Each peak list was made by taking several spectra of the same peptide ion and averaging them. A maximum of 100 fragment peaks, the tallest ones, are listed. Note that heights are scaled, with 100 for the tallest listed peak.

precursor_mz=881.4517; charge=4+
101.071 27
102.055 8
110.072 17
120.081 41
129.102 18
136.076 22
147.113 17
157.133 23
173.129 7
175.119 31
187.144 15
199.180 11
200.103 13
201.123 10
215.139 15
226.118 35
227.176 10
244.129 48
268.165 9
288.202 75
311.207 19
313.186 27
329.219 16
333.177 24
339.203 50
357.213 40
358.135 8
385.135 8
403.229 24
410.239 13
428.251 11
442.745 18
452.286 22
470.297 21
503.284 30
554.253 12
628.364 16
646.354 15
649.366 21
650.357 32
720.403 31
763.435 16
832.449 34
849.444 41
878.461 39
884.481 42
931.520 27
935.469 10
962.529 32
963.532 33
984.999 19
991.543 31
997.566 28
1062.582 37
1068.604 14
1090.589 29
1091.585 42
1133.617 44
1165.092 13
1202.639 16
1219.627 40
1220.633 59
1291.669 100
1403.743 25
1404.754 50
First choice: KGTEIVAN[Deamidated]AIADSEAFSIAGGGDTLAAIDLFGIADK (90%)
Matched intensity: 26%; Cleavages seen: 10 of 35; From protein: Phosphoglycerate kinase (pgk, P0A799); Position in protein: 320-355; Organism: Escherichia coli; Residues the ladder does not order: K1-V6, A7-L25, G32-I33, A34-D35
Assigned peaks:
mz,ion
102.06,Imm-E
120.08,Imm-F
129.10,y1-H2O
147.11,y1
244.13,y2-H2O
333.18,y3
357.21,internal TLAA
428.25,y4-H2O
503.28,y5
628.36,b6
650.36,y6
763.44,y7
878.46,y8
991.54,y9
1062.58,y10
1133.62,y11

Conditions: Species of origin: Escherichia coli. The technique used to fragment the peptides was HCD.